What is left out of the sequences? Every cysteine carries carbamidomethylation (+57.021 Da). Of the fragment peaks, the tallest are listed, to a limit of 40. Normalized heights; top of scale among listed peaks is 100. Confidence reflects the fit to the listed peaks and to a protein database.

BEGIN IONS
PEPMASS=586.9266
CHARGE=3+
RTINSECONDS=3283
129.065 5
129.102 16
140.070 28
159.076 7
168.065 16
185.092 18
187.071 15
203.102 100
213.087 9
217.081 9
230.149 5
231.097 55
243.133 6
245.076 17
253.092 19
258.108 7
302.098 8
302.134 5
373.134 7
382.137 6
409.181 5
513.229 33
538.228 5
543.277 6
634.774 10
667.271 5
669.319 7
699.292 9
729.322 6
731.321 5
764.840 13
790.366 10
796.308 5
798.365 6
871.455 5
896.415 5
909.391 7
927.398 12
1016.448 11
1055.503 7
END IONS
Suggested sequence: TEAGEDTKEEGVHDEL
Confidence: probable, 90%
Mods: none
Elemental formula: C71H111N19O33
Error: -0.7 ppm
Intensity explained: 71%
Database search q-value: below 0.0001
Order not shown by the fragments: T1-E2, G4-T7, G11-V12, H13-L16
Fragment assignments:
mz,ion
129.065,int. AG
159.076,int. GE-CO
187.071,int. GE
203.102,a2+
213.087,b2-H2O+
217.081,int. DT
230.149,int. TK
231.097,b2+
243.133,y2-H2O+
245.076,int. ED
253.092,int. HD
258.108,int. EAG
302.098,int. GED
302.134,b3+
373.134,int. AGED
382.137,int. HDE
409.181,int. GVHD
513.229,y4+
669.319,y6+
729.322,y13++
764.840,y14++
798.365,y7+
909.391,y8-H2O+
927.398,y8+
1055.503,y9+

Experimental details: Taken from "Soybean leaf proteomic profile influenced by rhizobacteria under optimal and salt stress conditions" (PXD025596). The sample derives from Glycine max. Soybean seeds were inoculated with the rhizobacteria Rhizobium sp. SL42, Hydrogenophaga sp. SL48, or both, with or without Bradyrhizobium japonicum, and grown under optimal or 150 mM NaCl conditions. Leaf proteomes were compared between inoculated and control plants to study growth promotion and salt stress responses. Conditions of this sample: material: leaf; setting: growth chamber, vermiculite; time: 28 days after planting. Protease used: trypsin. MS instrument: Q Exactive HF.